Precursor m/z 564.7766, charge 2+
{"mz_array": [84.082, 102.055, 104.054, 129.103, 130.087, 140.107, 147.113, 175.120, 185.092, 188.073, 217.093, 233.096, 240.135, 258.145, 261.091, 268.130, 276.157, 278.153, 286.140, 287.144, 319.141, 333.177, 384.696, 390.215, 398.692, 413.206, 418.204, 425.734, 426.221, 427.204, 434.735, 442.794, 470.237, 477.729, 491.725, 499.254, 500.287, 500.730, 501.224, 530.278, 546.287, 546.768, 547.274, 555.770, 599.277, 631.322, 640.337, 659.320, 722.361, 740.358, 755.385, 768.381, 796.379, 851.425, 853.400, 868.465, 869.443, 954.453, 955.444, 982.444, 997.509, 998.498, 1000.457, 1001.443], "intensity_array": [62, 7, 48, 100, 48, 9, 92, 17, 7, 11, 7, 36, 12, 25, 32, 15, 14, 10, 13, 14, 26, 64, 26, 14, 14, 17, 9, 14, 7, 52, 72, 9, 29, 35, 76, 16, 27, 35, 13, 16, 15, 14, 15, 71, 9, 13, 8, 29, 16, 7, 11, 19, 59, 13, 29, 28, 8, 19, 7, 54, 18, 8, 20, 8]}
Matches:
1. MELREHGEK, probability 99%
Formula: C46H77N15O16S; Monoisotopic mass: 1127.5393 Da; Precursor error: -0.6 ppm; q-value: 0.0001; Measured neutral mass: 1127.539 Da; Stretches of unproven order: none
Marked peaks: imm. K-NH3 at 84.08, imm. E at 102.06, imm. M at 104.05, y1-H2O+ at 129.10, y1-NH3+ at 130.09, y1+ at 147.11, a2+ at 233.10, y2-H2O+ at 258.15, b2+ at 261.09, y2+ at 276.16, y3+ at 333.18, b6++ at 398.69, y7-H2O++ at 425.73, y7-NH3++ at 426.22, b7++ at 427.20, y7++ at 434.74, y4+ at 470.24, b8++ at 491.73, y8++ at 499.25, b4+ at 530.28, parent-H2O++ at 555.77, y5+ at 599.28, a5+ at 631.32, b5+ at 659.32, y6+ at 755.39, a6+ at 768.38, b6+ at 796.38, b7+ at 853.40, y7+ at 868.47, a8+ at 954.45, b8+ at 982.44, y8+ at 997.51

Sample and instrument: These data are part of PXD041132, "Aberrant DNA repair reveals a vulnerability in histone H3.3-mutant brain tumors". Organism(s): Homo sapiens. Sample details: strain: U2OS; material: cells (histone gel bands from total extract). The protein sample was treated with trypsin for digestion. Instrument: Q Exactive HF, HCD.